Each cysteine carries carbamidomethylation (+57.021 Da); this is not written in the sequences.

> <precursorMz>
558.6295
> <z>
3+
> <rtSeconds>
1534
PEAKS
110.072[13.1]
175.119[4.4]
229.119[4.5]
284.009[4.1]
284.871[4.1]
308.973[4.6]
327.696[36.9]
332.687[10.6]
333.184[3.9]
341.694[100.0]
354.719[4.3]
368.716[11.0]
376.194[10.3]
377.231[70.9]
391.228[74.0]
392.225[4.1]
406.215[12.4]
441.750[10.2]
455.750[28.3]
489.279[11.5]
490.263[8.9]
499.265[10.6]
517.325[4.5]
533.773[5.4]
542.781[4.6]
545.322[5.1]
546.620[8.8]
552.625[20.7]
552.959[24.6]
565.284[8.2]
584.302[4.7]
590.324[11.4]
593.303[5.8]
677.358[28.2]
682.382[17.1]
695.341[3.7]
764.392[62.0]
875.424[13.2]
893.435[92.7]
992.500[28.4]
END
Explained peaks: 175.12 = y1 | 376.19 = y3 | 489.28 = y4 | 590.32 = y5 | 677.36 = y6 | 764.39 = y7 | 893.44 = y8 | 992.50 = y9 | 565.28 = y10++ | 695.34 = y12++ | 545.32 = b4 | 682.38 = b5 | 341.69 = b5++ | 391.23 = b6++ | 455.75 = b7++ | 499.27 = b8++ | 542.78 = b9++ | 593.30 = b10++ | 875.42 = y8-H2O | 332.69 = b5-H2O++ | 333.18 = b5-NH3++ | 490.26 = b8-H2O++ | 533.77 = b9-H2O++ | 584.30 = b10-H2O++ | 517.33 = a4 | 552.63 = precursor-H2O+++ | 552.96 = precursor-NH3+++ | 229.12 = int. VE | 110.07 = imm. H
Proposed peptide: RKPYHVESSTLSNR - confident, 99%
Molecular formula: C71H116N24O23
Matched intensity: 78%
Cleavages seen: 10 of 13
Source protein: Cyclin-dependent kinase-like 5 (CDKL5, O76039)
Order taken from the database: R1-K2, P3-Y4, S12-N13

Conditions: Sample from Homo sapiens. Protease: trypsin. Which fragmentation method? HCD.